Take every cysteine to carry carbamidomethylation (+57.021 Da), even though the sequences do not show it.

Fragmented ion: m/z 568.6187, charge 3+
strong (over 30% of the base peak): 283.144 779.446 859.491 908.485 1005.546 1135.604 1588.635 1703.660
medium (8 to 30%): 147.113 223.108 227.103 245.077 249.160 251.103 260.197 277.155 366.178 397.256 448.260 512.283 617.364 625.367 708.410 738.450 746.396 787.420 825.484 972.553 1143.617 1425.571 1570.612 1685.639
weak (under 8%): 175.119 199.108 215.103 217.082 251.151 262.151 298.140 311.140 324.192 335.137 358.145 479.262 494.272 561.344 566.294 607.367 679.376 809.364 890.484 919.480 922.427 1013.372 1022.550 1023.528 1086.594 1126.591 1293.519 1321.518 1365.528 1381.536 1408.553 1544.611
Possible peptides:
1) FYSYGNFSLIDHLK, 0.99
Mods: none | Calculated monoisotopic mass: 1702.8355 Da | Error: -0.7 ppm | Share of listed intensity explained: 23% | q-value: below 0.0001 | From protein: Presequence protease, mitochondrial (g.27585, A0A1B6GPN1) | Protein positions: 271-284 | Neutral mass: 1702.834 Da
Labelled peaks:
147.113  y1
260.197  y2
283.144  a2
311.140  b2
335.137  internal YGN
366.178  internal IDH
397.256  y3
479.262  internal LIDH
494.272  y4-18
512.283  y4
625.367  y5
738.450  y6
825.484  y7
972.553  y8
1086.594  y9
1126.591  y10-17
1143.617  y10
Probable second peptide in the scan: MPEAFIGMLK/2 at m/z 568.80, with b3 358.145, y4 448.260, y5 561.344, y6 708.410, y7 779.446, y9 1005.546

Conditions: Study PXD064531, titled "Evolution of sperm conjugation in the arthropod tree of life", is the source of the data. Proteolytic enzyme: trypsin. MS instrument: Orbitrap Fusion Lumos.